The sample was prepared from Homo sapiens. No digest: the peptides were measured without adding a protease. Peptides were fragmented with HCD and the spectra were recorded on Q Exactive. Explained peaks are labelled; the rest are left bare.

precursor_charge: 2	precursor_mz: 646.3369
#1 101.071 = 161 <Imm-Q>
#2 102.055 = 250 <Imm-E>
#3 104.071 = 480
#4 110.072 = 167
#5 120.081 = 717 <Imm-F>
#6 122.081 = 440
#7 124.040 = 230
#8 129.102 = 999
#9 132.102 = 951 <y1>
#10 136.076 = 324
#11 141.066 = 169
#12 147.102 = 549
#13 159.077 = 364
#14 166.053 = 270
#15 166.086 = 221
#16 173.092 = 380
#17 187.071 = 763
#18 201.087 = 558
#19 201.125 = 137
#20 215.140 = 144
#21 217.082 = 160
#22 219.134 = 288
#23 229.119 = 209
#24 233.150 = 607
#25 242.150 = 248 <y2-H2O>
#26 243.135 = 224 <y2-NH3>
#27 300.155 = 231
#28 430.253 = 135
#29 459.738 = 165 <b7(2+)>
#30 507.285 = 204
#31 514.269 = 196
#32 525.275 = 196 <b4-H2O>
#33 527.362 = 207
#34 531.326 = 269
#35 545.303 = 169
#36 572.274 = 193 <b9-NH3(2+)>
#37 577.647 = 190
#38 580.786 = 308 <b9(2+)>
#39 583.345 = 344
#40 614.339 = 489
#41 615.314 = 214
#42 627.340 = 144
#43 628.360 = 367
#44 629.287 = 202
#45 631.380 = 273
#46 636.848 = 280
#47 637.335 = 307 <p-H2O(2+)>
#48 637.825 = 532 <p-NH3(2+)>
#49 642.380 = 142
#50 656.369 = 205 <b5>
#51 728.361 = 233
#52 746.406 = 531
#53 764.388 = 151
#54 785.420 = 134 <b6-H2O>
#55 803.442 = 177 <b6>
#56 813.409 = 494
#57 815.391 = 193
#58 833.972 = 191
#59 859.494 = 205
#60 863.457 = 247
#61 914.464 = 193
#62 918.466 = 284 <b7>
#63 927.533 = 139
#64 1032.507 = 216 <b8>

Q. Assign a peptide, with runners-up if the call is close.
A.
- REKEIFDNQL (confidence 99%)

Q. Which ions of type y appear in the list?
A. y1.

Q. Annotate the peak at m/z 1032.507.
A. It is b8 at m/z 1032.507: the first 8 residues (REKEIFDN), charge 1+.

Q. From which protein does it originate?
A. PWWP domain-containing DNA repair factor 3A (PWWP3A, Q2TAK8), residues 692 to 701.